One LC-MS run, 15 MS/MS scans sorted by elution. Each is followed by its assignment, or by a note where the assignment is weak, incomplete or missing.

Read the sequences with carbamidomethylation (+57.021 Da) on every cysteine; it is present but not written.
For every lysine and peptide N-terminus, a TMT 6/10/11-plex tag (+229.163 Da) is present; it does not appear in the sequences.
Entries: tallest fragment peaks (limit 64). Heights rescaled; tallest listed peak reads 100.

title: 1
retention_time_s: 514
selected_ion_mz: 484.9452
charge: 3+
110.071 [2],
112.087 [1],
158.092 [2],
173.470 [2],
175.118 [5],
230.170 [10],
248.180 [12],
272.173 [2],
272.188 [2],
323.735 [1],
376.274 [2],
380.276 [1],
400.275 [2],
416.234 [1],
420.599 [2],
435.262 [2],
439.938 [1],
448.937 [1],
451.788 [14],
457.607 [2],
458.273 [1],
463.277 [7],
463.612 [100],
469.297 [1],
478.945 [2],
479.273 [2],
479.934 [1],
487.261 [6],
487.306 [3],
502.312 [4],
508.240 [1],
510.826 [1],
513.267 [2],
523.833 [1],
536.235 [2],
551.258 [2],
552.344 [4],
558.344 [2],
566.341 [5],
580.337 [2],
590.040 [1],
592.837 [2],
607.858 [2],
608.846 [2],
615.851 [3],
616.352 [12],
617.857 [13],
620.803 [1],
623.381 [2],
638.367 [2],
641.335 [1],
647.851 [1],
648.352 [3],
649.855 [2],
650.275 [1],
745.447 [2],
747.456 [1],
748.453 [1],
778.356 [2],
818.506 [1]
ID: SKLDTQM(ox)R
Probability correct: 55%
Interpreted peaks: 175.12 is y1, 551.26 is y4, 451.79 is b4^2, 502.31 is b5^2, 566.34 is b6^2, 158.09 is y1-17, 487.26 is y4-64, 463.61 is precursor-64^3, 478.95 is precursor-18^3, 479.27 is precursor-17^3, 112.09 is imm(R-17), 230.17 is whole tag

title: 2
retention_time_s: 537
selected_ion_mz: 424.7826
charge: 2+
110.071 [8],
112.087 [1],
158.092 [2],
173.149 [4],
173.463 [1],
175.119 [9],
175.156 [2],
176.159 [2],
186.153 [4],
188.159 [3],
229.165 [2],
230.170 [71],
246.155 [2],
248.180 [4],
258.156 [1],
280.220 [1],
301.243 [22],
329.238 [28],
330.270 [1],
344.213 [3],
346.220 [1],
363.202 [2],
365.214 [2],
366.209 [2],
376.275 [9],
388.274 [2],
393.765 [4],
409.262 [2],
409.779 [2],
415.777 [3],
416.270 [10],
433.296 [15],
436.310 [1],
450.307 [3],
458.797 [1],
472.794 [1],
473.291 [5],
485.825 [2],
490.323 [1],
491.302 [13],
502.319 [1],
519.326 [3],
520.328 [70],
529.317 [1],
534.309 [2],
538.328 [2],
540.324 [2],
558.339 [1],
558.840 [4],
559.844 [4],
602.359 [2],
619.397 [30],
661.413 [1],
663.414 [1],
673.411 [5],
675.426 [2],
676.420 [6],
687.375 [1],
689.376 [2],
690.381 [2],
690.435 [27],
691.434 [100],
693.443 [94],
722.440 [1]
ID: no reliable match

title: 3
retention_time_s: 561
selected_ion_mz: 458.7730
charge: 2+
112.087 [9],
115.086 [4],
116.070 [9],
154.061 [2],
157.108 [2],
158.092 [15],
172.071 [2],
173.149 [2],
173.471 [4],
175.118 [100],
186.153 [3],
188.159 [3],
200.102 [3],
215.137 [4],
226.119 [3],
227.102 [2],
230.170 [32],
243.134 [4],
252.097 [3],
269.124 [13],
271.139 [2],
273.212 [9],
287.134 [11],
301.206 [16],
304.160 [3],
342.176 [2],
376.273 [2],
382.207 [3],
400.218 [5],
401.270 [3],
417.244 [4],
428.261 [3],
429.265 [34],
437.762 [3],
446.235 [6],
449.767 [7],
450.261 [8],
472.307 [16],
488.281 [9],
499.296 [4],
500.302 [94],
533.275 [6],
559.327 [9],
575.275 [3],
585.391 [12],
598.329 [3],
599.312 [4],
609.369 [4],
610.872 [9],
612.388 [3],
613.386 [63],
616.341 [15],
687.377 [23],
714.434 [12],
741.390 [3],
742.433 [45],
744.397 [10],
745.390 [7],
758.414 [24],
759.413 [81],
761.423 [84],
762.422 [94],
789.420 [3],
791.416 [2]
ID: AAGALER
Probability correct: 65%
Interpreted peaks: 175.12 is y1, 304.16 is y2, 417.24 is y3, 488.28 is y4, 616.34 is y6, 301.21 is b1, 429.27 is b3, 500.30 is b4, 613.39 is b5, 742.43 is b6, 157.11 is y1-18, 158.09 is y1-17, 287.13 is y2-17, 400.22 is y3-17, 598.33 is y6-18, 599.31 is y6-17, 273.21 is a1, 401.27 is a3, 472.31 is a4, 585.39 is a5, 714.43 is a6, 449.77 is precursor-18^2, 450.26 is precursor-17^2, 200.10 is internal-AGA, 215.14 is internal-LE-28, 243.13 is internal-LE, 112.09 is imm(R-17), 230.17 is whole tag

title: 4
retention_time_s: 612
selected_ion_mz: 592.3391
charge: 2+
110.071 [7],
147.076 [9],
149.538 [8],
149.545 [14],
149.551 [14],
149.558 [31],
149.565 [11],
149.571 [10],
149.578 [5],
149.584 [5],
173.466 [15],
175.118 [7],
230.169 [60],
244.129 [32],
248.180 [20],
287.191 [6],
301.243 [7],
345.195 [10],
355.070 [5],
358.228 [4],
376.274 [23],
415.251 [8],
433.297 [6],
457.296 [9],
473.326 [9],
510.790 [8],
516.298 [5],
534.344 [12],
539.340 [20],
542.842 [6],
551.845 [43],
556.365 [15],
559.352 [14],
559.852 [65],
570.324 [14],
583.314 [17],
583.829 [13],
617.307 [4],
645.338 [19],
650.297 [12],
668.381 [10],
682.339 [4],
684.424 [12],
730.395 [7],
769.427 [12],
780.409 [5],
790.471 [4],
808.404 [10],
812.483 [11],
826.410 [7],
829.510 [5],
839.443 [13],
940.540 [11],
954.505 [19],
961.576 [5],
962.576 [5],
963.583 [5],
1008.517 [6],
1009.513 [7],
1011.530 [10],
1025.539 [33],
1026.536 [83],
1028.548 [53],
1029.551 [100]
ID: none found

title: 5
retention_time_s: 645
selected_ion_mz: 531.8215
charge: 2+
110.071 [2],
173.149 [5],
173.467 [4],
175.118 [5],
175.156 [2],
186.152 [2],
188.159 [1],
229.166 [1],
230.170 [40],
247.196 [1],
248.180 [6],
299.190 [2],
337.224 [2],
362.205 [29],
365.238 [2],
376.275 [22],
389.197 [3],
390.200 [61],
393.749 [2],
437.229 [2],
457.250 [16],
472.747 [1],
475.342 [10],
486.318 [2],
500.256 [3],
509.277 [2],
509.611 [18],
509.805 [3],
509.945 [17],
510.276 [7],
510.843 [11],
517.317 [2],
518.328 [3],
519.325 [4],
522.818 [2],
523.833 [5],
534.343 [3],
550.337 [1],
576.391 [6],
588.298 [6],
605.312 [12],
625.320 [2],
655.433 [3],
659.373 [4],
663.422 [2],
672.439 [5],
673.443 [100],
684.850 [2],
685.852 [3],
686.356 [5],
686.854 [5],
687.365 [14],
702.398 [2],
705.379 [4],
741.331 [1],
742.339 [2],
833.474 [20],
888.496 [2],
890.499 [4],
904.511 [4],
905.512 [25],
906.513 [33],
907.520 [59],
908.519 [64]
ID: no reliable match

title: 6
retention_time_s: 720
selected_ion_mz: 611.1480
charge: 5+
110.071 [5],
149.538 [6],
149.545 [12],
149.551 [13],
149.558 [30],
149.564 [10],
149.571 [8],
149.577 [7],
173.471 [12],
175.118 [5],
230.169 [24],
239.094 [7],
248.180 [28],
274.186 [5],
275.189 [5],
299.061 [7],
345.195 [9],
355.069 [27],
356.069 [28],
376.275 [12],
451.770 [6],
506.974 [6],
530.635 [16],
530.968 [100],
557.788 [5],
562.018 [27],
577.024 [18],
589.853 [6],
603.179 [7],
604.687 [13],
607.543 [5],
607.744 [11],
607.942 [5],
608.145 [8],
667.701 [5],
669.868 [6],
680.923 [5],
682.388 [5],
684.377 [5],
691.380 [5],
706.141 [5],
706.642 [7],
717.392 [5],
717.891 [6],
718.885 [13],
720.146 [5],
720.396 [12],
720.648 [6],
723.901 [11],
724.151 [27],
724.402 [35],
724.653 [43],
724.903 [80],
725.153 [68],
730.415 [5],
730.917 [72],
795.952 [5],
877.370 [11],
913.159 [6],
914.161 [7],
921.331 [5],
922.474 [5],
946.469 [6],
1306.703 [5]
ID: no confident match

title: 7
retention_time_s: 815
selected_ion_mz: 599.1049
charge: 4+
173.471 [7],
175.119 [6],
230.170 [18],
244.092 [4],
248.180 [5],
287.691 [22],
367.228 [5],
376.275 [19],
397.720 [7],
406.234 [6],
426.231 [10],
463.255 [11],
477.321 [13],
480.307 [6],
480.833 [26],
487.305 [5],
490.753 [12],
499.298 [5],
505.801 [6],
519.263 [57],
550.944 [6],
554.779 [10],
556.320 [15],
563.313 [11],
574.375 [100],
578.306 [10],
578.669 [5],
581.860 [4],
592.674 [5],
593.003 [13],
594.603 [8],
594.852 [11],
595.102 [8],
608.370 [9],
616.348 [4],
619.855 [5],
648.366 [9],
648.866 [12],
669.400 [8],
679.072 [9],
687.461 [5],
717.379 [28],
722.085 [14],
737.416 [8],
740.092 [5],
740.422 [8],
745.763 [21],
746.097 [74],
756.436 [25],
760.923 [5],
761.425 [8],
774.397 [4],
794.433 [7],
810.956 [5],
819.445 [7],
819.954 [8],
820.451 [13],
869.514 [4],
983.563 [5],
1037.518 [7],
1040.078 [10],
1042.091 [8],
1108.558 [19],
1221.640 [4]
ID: EGLSKEESDNIKK
Probability correct: 85%
PTMs: only the fixed ones
Share of listed intensity explained: 18%
Interpreted peaks: 376.28 is y1, 480.83 is y4^2, 581.86 is y6^2, 679.07 is y12^3, 616.35 is b4, 487.31 is b5^2, 717.38 is b9^2, 774.40 is b10^2, 594.60 is precursor-18^4, 594.85 is precursor-17^4, 230.17 is whole tag, 595.10 is precursor-17^4 M+1

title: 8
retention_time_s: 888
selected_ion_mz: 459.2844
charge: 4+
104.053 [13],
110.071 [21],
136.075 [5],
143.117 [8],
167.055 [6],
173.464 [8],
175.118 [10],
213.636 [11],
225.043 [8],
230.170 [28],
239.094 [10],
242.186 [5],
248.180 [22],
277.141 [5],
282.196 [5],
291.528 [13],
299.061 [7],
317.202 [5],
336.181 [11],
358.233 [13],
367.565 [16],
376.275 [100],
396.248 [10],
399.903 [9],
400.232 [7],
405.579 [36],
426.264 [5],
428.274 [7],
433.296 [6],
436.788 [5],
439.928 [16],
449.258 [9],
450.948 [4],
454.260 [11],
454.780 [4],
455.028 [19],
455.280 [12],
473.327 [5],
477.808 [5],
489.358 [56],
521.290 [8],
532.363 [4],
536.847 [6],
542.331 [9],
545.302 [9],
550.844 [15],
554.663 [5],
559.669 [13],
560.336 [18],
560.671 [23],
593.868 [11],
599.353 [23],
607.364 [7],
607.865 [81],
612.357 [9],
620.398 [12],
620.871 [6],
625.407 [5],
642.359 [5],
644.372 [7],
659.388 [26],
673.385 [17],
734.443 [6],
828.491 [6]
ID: RKEVENMLK
Probability correct: 70%
Interpreted peaks: 376.28 is y1, 489.36 is y2, 620.40 is y3, 734.44 is y4, 436.79 is b3^2, 291.53 is b3^3, 550.84 is b5^2, 367.57 is b5^3, 607.87 is b6^2, 405.58 is b6^3, 673.39 is b7^2, 449.26 is b7^3, 428.27 is b3-17^2, 477.81 is b4-17^2, 542.33 is b5-17^2, 599.35 is b6-17^2, 454.78 is precursor-18^4, 455.03 is precursor-17^4, 104.05 is imm(M), 230.17 is whole tag, 455.28 is precursor-17^4 M+1

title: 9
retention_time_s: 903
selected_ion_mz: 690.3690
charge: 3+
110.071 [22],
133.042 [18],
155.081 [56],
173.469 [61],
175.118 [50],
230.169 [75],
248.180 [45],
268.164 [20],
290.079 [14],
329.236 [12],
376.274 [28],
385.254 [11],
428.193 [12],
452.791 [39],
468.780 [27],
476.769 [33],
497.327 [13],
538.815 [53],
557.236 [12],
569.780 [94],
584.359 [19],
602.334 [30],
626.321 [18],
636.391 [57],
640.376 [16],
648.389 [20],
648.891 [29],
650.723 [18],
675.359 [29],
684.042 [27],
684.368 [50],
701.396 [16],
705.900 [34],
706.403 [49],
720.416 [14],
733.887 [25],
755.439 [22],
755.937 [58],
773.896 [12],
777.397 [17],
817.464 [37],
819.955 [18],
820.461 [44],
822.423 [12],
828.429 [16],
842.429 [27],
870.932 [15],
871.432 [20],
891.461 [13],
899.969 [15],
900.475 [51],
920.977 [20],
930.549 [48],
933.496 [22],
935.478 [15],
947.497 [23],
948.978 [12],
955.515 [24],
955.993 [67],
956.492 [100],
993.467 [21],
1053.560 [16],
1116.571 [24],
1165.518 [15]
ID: unassigned

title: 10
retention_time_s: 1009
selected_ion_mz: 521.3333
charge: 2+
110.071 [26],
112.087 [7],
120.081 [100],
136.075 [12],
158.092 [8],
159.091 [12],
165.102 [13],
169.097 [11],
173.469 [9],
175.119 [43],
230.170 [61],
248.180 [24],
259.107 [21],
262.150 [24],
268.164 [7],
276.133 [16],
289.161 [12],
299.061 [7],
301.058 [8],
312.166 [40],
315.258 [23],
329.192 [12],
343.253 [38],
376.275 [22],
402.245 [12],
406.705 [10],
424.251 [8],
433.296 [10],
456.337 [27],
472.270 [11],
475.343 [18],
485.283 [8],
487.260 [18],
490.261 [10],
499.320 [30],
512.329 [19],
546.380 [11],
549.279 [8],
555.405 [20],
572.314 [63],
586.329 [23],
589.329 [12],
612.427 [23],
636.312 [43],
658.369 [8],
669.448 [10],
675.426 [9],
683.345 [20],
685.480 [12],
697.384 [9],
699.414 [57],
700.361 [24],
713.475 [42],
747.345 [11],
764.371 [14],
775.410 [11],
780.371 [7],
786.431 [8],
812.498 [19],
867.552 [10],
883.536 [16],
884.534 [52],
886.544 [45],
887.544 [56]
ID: no reliable match

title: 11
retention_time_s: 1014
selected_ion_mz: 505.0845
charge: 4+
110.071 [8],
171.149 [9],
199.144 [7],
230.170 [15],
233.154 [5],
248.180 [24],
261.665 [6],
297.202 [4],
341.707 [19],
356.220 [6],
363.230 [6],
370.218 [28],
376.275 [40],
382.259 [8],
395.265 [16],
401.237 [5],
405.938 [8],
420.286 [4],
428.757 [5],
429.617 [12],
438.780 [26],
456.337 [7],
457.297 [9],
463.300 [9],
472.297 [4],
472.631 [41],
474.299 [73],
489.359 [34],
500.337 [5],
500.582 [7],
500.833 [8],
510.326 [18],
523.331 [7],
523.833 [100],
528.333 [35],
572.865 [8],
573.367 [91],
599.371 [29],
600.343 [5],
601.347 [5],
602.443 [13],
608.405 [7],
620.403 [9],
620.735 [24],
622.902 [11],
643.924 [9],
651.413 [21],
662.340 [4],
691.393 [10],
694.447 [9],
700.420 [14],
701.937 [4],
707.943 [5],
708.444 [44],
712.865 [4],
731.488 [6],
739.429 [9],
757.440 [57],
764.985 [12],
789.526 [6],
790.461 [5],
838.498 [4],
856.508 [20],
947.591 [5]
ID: KKAEAAELLK
Probability correct: 80%
Interpreted peaks: 376.28 is y1, 489.36 is y2, 602.44 is y3, 731.49 is y4, 382.26 is b4^3, 608.41 is b5^2, 405.94 is b5^3, 643.92 is b6^2, 429.62 is b6^3, 708.44 is b7^2, 472.63 is b7^3, 764.99 is b8^2, 510.33 is b8^3, 500.58 is precursor-18^4, 500.83 is precursor-17^4, 230.17 is whole tag

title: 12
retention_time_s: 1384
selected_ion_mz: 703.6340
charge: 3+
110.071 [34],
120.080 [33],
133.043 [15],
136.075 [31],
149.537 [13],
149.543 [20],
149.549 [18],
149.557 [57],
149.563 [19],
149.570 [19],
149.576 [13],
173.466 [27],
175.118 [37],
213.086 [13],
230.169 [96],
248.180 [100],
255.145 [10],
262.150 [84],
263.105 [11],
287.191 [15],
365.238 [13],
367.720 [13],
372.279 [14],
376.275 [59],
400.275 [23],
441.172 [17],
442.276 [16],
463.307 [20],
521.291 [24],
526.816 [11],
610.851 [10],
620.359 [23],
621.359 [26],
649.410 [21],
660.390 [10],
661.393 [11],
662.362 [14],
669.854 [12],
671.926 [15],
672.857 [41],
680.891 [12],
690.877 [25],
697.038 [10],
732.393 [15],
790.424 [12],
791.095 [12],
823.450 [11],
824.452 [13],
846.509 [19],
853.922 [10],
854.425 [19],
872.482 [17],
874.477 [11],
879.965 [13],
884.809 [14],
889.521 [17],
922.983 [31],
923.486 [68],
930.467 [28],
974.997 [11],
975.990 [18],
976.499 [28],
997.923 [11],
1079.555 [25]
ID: no reliable match

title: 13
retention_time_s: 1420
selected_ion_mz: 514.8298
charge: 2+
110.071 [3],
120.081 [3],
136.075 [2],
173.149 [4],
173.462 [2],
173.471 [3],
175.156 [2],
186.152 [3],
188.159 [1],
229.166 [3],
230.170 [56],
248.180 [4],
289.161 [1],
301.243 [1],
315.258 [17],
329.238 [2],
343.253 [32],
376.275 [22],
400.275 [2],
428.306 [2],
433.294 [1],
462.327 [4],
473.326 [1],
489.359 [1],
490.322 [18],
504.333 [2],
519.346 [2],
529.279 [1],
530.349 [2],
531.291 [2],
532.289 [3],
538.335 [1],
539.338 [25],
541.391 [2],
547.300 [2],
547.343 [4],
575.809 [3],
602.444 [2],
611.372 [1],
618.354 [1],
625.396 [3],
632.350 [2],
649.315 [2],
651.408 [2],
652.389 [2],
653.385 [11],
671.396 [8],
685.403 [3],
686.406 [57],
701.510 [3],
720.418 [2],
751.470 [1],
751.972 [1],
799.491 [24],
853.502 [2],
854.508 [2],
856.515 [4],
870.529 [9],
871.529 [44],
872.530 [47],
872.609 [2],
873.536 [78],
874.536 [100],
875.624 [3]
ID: not identified

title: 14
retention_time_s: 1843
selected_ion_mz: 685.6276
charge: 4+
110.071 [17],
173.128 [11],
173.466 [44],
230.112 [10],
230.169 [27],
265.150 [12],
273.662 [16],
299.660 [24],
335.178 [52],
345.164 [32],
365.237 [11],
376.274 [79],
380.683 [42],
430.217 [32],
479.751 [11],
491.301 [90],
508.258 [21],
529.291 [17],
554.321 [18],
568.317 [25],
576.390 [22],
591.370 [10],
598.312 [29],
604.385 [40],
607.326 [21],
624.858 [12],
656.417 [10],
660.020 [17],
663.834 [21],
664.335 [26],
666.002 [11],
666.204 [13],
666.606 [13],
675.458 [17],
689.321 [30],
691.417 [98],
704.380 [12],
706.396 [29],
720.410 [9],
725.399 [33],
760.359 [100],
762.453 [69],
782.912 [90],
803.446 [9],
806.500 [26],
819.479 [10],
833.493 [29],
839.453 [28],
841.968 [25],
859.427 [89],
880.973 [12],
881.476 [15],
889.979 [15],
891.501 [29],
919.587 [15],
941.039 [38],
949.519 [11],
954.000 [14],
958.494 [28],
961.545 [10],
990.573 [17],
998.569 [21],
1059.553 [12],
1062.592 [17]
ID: no reliable match

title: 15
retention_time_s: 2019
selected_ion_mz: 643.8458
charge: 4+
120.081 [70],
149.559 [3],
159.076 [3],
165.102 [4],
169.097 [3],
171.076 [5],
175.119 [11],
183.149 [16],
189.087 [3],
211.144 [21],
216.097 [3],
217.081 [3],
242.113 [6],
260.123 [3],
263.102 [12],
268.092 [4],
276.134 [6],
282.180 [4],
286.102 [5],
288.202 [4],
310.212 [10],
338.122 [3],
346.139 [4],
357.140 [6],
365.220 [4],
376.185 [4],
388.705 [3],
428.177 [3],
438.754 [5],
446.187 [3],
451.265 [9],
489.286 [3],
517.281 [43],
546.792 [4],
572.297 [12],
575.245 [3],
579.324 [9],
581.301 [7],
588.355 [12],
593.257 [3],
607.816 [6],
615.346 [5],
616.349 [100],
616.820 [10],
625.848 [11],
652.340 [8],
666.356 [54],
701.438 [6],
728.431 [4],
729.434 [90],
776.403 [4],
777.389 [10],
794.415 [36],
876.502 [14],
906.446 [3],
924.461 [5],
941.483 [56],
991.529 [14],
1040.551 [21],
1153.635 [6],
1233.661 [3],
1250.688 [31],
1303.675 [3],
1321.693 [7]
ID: no peptide assigned

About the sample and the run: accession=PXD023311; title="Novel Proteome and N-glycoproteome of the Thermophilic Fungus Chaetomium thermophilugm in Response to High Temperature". Taxonomy: Thermochaetoides thermophila. Recorded for this sample: strain: CGMCC 3.17990; material: mycelium; medium: CCM medium; time: 3 days growth; temperature: 30, 50 and 55 °C mixed in one TMT set; fraction: 14. The digest was prepared with trypsin. MS2 spectra: HCD, acquired on Q Exactive Plus.